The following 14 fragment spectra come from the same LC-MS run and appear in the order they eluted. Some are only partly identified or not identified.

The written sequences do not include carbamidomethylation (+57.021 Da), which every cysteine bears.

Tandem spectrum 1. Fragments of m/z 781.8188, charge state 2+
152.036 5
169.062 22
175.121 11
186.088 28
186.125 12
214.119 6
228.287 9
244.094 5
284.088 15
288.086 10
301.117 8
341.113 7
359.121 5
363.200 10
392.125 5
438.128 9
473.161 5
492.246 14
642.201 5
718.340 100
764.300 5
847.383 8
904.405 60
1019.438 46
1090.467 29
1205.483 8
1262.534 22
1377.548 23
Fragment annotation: 169.06 -> b2-NH3, 175.12 -> y1, 186.09 -> b2, 244.09 -> internal-QD, 284.09 -> b3-NH3, 288.09 -> internal-DGD, 301.12 -> b3, 341.11 -> b4-NH3, 359.12 -> internal-DGDA, 363.20 -> y3, 473.16 -> b5, 492.25 -> y4, 642.20 -> b7-NH3, 718.34 -> y6, 847.38 -> y7, 904.41 -> y8, 1019.44 -> y9, 1090.47 -> y10, 1205.48 -> y11, 1262.53 -> y12, 1377.55 -> y13
Candidate: GQDGDADGEPEESTR
Conf.: 0.99

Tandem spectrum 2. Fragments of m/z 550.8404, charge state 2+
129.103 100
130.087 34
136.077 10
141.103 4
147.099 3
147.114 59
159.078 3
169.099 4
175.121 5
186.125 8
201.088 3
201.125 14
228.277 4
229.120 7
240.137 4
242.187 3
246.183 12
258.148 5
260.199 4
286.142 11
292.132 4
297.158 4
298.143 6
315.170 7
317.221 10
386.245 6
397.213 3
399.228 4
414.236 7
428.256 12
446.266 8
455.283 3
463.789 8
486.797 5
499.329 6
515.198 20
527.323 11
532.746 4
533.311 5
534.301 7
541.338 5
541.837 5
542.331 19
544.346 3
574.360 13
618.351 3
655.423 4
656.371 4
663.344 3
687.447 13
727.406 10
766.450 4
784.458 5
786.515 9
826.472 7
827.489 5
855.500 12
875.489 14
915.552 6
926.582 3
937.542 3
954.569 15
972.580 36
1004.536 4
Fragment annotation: 129.10 -> y1-H2O, 130.09 -> y1-NH3, 147.11 -> y1, 169.10 -> b2-NH3, 186.13 -> b2, 201.09 -> internal-EA, 201.13 -> internal-EV-CO, 229.12 -> internal-EV, 240.14 -> internal-KE-H2O, 242.19 -> internal-IK, 246.18 -> y2, 258.15 -> internal-KE, 286.14 -> internal-GEV, 297.16 -> b3-H2O, 298.14 -> b3-NH3, 315.17 -> b3, 317.22 -> y3, 386.25 -> a4, 397.21 -> b4-NH3, 399.23 -> internal-GEVI, 414.24 -> b4, 428.26 -> b8++, 446.27 -> y4, 486.80 -> y9++, 499.33 -> a5, 527.32 -> b5, 541.84 -> prec-H2O++, 542.33 -> prec-NH3++, 574.36 -> y5, 655.42 -> b6, 687.45 -> y6, 766.45 -> b7-H2O, 784.46 -> b7, 786.52 -> y7, 855.50 -> b8, 915.55 -> y8, 937.54 -> b9-NH3, 954.57 -> b9, 972.58 -> y9
Candidate: KGEVIKEAVK
Conf.: 0.99

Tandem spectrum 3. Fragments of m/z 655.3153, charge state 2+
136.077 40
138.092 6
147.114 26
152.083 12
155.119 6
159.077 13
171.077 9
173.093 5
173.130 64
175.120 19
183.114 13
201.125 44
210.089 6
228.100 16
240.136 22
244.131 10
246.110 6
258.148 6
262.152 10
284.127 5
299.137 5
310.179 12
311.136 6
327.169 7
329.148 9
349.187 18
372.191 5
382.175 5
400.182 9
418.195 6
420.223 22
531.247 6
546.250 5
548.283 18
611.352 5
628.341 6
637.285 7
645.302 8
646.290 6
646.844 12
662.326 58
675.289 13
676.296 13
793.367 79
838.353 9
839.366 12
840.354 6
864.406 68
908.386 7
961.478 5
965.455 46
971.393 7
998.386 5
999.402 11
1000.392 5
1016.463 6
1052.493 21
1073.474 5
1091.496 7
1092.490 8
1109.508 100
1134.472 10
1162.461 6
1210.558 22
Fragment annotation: 159.08 -> internal-TG, 173.09 -> internal-TA, 173.13 -> a2, 175.12 -> y1, 183.11 -> b2-H2O, 201.13 -> b2, 228.10 -> internal-TGS-H2O, 240.14 -> b3-H2O, 246.11 -> internal-TGS, 258.15 -> b3, 262.15 -> y2, 327.17 -> b4-H2O, 349.19 -> y3, 420.22 -> y4, 546.25 -> y11-H2O++, 548.28 -> y5, 645.30 -> y6-NH3, 662.33 -> y6, 793.37 -> y7, 864.41 -> y8, 965.46 -> y9, 1052.49 -> y10, 1091.50 -> y11-H2O, 1092.49 -> y11-NH3, 1109.51 -> y11, 1210.56 -> y12
Candidate: VTGSTAMNQASSR
Conf.: 0.99

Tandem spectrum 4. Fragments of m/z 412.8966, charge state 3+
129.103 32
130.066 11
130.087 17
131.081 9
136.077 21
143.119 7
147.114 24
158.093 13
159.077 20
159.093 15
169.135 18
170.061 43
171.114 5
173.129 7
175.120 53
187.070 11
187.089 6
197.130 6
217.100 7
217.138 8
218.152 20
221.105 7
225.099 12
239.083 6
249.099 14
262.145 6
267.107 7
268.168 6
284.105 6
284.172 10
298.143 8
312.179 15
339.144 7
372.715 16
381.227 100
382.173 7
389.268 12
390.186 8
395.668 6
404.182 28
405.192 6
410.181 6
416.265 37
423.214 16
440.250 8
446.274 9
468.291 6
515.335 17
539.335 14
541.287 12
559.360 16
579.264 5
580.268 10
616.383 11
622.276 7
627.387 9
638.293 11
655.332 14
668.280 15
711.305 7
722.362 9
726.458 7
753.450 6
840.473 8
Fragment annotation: 129.10 -> y1-H2O, 130.09 -> y1-NH3, 131.08 -> a2, 147.11 -> y1, 159.08 -> b2, 218.15 -> y2, 627.39 -> y7, 726.46 -> y8
Candidate: TGGSHAVAAAPVAK
Conf.: 0.90
Further peaks fit a co-eluting peptide: FNHSHTVGALR, 3+, precursor 413.55. Ions: 175.12 -> y1, 416.27 -> y4, 515.34 -> y5, 616.38 -> y6, 840.47 -> y8

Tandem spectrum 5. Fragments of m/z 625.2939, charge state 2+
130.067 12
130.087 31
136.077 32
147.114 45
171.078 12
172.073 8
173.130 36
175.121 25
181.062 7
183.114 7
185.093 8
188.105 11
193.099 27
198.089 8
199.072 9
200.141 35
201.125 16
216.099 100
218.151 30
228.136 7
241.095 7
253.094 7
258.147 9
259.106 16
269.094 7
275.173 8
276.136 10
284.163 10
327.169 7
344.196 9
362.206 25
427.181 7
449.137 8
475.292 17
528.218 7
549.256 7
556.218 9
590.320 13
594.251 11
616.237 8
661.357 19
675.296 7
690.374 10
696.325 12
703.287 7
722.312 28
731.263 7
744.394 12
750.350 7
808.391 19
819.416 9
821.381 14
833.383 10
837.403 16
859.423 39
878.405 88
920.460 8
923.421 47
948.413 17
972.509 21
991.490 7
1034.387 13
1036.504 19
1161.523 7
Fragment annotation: 175.12 -> y1, 241.10 -> b3-H2O, 259.11 -> b3, 594.25 -> y4, 722.31 -> y5, 821.38 -> y6, 878.41 -> y7, 991.49 -> y8
Candidate: GSNIGVQCCVR
Conf.: 0.99

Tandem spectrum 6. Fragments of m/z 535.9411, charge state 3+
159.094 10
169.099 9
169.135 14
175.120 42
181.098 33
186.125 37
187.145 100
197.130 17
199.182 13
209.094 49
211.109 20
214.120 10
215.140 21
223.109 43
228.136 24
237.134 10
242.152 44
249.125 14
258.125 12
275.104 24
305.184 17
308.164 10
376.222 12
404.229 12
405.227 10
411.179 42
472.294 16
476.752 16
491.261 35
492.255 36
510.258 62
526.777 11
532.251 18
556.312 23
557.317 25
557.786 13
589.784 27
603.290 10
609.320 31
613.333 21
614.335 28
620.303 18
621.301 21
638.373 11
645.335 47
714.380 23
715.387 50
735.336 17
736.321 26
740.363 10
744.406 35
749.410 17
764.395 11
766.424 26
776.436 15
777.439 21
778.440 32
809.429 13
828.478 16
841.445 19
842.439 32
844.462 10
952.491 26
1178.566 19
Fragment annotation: 187.15 -> a2, 197.13 -> b2-H2O, 215.14 -> b2, 532.25 -> y9-H2O++, 557.79 -> y10-CH4SO++, 589.78 -> y10++, 1178.57 -> y10
Candidate: TLNVPCM[Oxidation]DAEALKK
Conf.: 0.60
Further peaks fit a co-eluting peptide: GALLTGPPGTGK, 2+, precursor 534.81. Ions: 242.15 -> b3, 305.18 -> y3, 556.31 -> y6, 613.33 -> y7, 714.38 -> y8

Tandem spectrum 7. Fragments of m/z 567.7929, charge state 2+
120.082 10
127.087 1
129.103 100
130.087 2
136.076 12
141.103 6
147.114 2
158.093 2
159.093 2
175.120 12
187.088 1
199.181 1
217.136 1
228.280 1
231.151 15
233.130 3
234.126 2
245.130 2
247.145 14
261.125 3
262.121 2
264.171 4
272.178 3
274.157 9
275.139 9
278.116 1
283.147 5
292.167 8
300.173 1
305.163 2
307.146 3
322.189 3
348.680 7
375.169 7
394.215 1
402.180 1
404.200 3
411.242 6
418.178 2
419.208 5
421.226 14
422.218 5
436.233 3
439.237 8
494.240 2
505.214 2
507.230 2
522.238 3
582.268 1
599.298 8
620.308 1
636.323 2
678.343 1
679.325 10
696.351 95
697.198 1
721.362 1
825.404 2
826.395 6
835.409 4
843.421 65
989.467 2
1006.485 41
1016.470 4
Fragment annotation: 120.08 -> Imm-F, 136.08 -> Imm-Y, 158.09 -> y1-NH3, 175.12 -> y1, 217.14 -> internal-FP-CO, 233.13 -> internal-PY-CO, 234.13 -> internal-NF-CO, 245.13 -> internal-FP, 261.13 -> internal-PY, 262.12 -> internal-NF, 264.17 -> a2, 274.16 -> b2-H2O, 275.14 -> b2-NH3, 278.12 -> internal-YN, 292.17 -> b2, 305.16 -> y2-NH3, 322.19 -> y2, 348.68 -> y5++, 375.17 -> internal-PYN, 411.24 -> a3, 419.21 -> y3-NH3, 421.23 -> b3-H2O, 422.22 -> y6++, 436.23 -> y3, 439.24 -> b3, 522.24 -> internal-FPYN, 582.27 -> y4-NH3, 599.30 -> y4, 679.33 -> y5-NH3, 696.35 -> y5, 826.40 -> y6-NH3, 843.42 -> y6, 989.47 -> y7-NH3, 1006.49 -> y7
Candidate: KYFPYNFR
Conf.: 0.99
Further peaks fit a co-eluting peptide: LWNTLAECK, 2+, precursor 567.79. Ions: 147.11 -> y1, 300.17 -> b2, 307.15 -> y2, 507.23 -> y4, 620.31 -> y5, 721.36 -> y6, 835.41 -> y7

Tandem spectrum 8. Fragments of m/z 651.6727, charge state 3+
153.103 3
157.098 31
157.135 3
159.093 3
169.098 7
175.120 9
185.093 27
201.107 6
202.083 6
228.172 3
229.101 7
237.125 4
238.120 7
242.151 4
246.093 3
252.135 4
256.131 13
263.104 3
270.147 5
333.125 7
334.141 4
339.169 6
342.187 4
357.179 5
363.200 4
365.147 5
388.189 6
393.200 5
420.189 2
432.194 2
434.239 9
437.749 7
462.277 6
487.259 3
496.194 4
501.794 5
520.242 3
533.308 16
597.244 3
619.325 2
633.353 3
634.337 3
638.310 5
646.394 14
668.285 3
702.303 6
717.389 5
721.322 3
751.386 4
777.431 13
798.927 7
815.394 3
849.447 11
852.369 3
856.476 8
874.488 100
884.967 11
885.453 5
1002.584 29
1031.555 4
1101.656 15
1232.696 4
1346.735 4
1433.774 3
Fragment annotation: 157.10 -> a2, 169.10 -> internal-PA, 175.12 -> y1, 185.09 -> b2, 201.11 -> internal-PM-CO, 202.08 -> internal-SN, 228.17 -> internal-VK, 229.10 -> internal-PM, 238.12 -> b3-H2O, 246.09 -> internal-NM, 252.14 -> internal-PAT-H2O, 256.13 -> b3, 270.15 -> internal-PAT, 333.13 -> internal-SNM, 339.17 -> b4-H2O, 342.19 -> internal-PMI, 357.18 -> b4, 363.20 -> y3, 365.15 -> internal-YSN, 432.19 -> internal-SNMV, 434.24 -> y4, 437.75 -> y8++, 501.79 -> y9++, 520.24 -> b5, 533.31 -> y5, 646.39 -> y6, 717.39 -> y13++, 721.32 -> b7, 751.39 -> b14-H2O++, 777.43 -> y7, 798.93 -> y14++, 849.45 -> y15++, 852.37 -> b8, 856.48 -> y8-H2O, 874.49 -> y8, 884.97 -> y16++, 1002.58 -> y9, 1101.66 -> y10, 1232.70 -> y11, 1346.74 -> y12, 1433.77 -> y13
Candidate: SPATYSNMVKPMIVASTR
Conf.: 0.99

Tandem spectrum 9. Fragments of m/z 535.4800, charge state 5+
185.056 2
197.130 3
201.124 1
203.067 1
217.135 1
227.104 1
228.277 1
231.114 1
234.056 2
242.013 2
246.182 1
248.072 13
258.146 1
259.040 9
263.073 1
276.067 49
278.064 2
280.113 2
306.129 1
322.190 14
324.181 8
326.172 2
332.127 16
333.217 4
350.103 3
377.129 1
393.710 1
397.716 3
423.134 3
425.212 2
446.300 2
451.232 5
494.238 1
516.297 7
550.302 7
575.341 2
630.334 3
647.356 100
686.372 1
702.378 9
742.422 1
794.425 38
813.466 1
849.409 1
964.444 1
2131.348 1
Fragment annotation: 185.06 -> b2-H2O, 203.07 -> b2, 246.18 -> y2, 333.22 -> y3, 425.21 -> b7++, 446.30 -> y4, 575.34 -> y5, 686.37 -> y6-H2O, 849.41 -> b7
Candidate: SDKDKFQVNLDVQHFAPEEISVK
Conf.: 0.90
Further peaks fit a co-eluting peptide: DCFPVEFR, 2+, precursor 535.24. Ions: 276.07 -> b2, 322.19 -> y2, 423.13 -> b3, 451.23 -> y3, 550.30 -> y4, 647.36 -> y5, 794.43 -> y6

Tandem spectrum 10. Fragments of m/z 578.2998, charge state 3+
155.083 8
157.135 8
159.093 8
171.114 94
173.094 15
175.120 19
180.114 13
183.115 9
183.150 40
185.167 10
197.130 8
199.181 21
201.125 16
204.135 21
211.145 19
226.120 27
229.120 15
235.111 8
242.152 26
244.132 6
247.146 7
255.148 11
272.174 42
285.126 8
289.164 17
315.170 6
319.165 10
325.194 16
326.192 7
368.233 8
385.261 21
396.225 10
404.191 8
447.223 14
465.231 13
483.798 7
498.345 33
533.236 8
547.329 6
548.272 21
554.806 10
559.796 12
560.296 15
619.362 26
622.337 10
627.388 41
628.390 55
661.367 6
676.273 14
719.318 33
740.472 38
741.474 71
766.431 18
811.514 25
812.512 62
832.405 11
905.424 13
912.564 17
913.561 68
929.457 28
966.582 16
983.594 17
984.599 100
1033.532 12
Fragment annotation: 201.13 -> a2, 204.14 -> y2, 229.12 -> b2, 319.17 -> y3, 447.22 -> y5, 548.27 -> y6, 622.34 -> y12++, 661.37 -> y7, 905.42 -> y9, 1033.53 -> y10
Candidate: LDFNPLKDELTGADGK
Conf.: 0.90
Further peaks fit a co-eluting peptide: AVATALEIIPR, 2+, precursor 577.35. Ions: 171.11 -> b2, 175.12 -> y1, 242.15 -> b3, 272.17 -> y2, 385.26 -> y3, 498.35 -> y4, 627.39 -> y5, 740.47 -> y6, 811.51 -> y7, 912.56 -> y8, 983.59 -> y9

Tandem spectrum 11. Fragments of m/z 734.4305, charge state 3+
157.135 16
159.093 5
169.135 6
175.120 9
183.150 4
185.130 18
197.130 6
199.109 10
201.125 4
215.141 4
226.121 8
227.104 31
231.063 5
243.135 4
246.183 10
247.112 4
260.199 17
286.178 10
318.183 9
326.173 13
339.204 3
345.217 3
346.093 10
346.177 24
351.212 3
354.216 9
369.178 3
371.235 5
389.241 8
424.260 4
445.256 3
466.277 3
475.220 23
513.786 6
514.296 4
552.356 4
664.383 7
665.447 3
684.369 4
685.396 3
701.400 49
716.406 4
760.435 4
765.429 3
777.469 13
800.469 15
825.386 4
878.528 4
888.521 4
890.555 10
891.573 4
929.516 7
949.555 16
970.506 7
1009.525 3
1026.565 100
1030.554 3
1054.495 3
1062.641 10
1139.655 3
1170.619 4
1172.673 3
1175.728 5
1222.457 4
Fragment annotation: 157.14 -> a2, 169.14 -> internal-PV-CO, 175.12 -> y1, 185.13 -> b2, 197.13 -> internal-PV, 199.11 -> internal-TP, 215.14 -> internal-LT, 226.12 -> internal-PQ, 227.10 -> internal-PE, 286.18 -> b3, 326.17 -> internal-PEV, 339.20 -> internal-PIQ, 346.18 -> y3-NH3, 354.22 -> internal-PQK, 424.26 -> internal-PVNL, 466.28 -> b9-H2O++, 513.79 -> y9++, 664.38 -> internal-PQKPVN, 684.37 -> y6-NH3, 701.40 -> y6, 800.47 -> y7, 929.52 -> y8, 949.56 -> b9, 1026.57 -> y9, 1062.64 -> b10, 1139.66 -> y10, 1175.73 -> b11
Candidate: ALTPQKPVNLLPEVPIQTSR
Conf.: 0.90

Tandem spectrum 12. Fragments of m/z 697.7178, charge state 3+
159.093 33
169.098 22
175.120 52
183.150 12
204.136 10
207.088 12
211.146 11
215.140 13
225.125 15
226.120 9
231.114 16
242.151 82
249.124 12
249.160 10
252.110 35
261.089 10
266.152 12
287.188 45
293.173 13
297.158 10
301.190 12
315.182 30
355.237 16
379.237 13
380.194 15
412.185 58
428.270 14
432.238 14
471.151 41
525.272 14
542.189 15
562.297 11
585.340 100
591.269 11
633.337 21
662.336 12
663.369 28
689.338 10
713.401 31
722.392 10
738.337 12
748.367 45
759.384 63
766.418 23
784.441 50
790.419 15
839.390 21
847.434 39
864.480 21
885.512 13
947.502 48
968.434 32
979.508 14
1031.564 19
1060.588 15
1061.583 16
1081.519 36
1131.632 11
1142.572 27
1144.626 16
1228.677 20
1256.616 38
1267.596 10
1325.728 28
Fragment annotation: 175.12 -> y1, 225.13 -> b2-NH3, 226.12 -> internal-PAG, 242.15 -> b2, 266.15 -> internal-PPA, 293.17 -> y5++, 297.16 -> internal-AQP, 355.24 -> b3, 379.24 -> internal-PPAL, 412.19 -> internal-PAGAD, 585.34 -> y5, 663.37 -> y12++, 713.40 -> y6, 766.42 -> b8, 784.44 -> y7, 947.50 -> y8, 1031.56 -> b11, 1060.59 -> y9, 1061.58 -> y9 isotope, 1131.63 -> y10, 1228.68 -> y11, 1325.73 -> y12
Candidate: LQLPAGADPPALYAQPALER
Conf.: 0.99

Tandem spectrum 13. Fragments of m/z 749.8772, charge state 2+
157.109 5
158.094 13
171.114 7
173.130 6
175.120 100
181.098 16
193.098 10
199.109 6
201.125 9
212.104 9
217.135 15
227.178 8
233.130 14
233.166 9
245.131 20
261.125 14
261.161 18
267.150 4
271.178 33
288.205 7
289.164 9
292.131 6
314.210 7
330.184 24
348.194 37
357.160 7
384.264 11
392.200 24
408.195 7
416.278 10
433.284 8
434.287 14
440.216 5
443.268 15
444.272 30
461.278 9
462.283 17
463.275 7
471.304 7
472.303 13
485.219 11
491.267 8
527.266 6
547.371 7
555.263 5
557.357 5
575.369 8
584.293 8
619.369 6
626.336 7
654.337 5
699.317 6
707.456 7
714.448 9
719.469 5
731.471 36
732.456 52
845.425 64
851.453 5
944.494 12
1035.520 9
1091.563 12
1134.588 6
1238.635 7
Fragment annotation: 233.13 -> a2, 261.13 -> b2, 408.20 -> b3, 527.27 -> a4, 555.26 -> b4, 626.34 -> a5, 654.34 -> b5, 845.43 -> y7, 944.49 -> y8, 1091.56 -> y9, 1238.64 -> y10
Candidate: YPFFVPMQQVDK
Conf.: 0.90

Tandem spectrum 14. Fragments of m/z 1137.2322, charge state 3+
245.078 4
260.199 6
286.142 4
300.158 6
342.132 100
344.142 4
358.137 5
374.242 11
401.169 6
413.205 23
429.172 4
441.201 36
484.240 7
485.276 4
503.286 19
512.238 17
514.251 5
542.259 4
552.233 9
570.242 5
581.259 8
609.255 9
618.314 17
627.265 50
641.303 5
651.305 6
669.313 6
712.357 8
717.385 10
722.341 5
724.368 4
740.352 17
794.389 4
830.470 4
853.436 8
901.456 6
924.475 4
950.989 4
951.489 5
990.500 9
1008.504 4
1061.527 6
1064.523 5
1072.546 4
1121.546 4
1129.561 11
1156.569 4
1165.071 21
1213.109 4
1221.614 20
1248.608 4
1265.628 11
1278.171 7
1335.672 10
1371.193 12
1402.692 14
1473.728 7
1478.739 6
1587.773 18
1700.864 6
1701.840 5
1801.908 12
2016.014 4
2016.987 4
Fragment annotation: 245.08 -> internal-ED, 260.20 -> y2, 286.14 -> internal-DVA, 300.16 -> internal-ADI, 342.13 -> internal-PED, 358.14 -> internal-NQD, 374.24 -> y3, 401.17 -> internal-DVAD, 441.20 -> internal-VPED, 485.28 -> y4-H2O, 503.29 -> y4, 512.24 -> internal-PEDVA, 552.23 -> b5-H2O, 570.24 -> b5, 618.31 -> y5, 627.27 -> internal-PEDVAD, 651.31 -> b6-H2O, 669.31 -> b6, 712.36 -> a7, 717.39 -> y6, 722.34 -> b7-H2O, 740.35 -> b7, 794.39 -> y13++, 830.47 -> y7, 901.46 -> y15++, 950.99 -> y16++, 951.49 -> y16++ isotope, 990.50 -> y8, 1008.50 -> y17++, 1064.52 -> b20-NH3++, 1129.56 -> y19++, 1156.57 -> y20-NH3++, 1165.07 -> y20++, 1213.11 -> y21-NH3++, 1221.61 -> y21++, 1248.61 -> b12-H2O, 1265.63 -> y10, 1278.17 -> y22++, 1335.67 -> y23++, 1371.19 -> y24++, 1402.69 -> y11, 1473.73 -> y12, 1587.77 -> y13, 1700.86 -> y14, 1801.91 -> y15, 2016.01 -> y17
Candidate: EVPEDVADILANQDVTINAHQFCIVDENLK
Conf.: 0.99

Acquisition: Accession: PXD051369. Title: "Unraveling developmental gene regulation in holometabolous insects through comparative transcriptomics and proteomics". Sample source (organism): Bombyx mori. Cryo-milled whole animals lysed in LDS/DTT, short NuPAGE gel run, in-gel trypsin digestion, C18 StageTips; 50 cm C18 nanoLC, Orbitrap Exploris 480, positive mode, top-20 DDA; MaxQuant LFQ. Recorded for this sample: material: whole animal; time: egg, freshly laid (white); stage: egg. The sample was digested using trypsin. Fragmentation by HCD; spectra measured on Orbitrap Exploris 480.